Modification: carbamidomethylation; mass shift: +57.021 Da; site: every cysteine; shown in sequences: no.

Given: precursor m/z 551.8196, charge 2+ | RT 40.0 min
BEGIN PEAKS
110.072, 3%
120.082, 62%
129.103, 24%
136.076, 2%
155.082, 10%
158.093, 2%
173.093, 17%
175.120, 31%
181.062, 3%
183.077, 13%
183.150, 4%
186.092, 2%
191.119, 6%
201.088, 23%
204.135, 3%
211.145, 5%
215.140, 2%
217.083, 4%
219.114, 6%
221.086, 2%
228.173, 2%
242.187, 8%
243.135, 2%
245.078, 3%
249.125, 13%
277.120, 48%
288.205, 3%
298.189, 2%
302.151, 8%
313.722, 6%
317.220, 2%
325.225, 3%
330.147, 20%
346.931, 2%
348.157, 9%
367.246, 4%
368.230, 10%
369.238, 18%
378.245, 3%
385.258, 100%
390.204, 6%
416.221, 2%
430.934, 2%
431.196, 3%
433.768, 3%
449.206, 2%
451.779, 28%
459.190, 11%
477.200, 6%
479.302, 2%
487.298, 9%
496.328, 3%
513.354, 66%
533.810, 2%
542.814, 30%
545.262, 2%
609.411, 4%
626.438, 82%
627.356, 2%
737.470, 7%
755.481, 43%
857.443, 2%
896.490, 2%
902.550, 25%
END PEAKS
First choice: Q[+0.9840]AFELKPLR
Confidence: 99%
Molecular formula: C51H83N13O14
Intensity explained: 88%
Cleavages seen: 8 of 8
From protein: Zinc finger C3H1 domain-containing protein (ZFC3H1, O60293)
Residues: 297-305
Precursor neutral mass: 1101.625 Da
Stretches of unproven order: none
Peak assignments: immonium F at 120.082, y1-NH3 at 158.093, a2 at 173.093, y1 at 175.120, b2-H2O at 183.077, PL-CO internal at 183.150, AF-CO internal at 191.119, b2 at 201.088, PL internal at 211.145, EL-CO internal at 215.140, AF internal at 219.114, LK internal at 242.187, EL internal at 243.135, FE-CO internal at 249.125, FE internal at 277.120, y2 at 288.205, y5^2 at 313.722, b3-H2O at 330.147, b3 at 348.157, y3-H2O at 367.246, y3-NH3 at 368.230, y6-H2O^2 at 369.238, y6^2 at 378.245, y3 at 385.258, FEL internal at 390.204, a4 at 449.206, y7^2 at 451.779, b4-H2O at 459.190, b4 at 477.200, y8^2 at 487.298, y4-NH3 at 496.328, y4 at 513.354, parent-H2O^2 at 542.814, y5-NH3 at 609.411, y5 at 626.438, y6-H2O at 737.470, y6 at 755.481, y7 at 902.550

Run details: The sample was prepared from Homo sapiens. Fragmentation was done with HCD.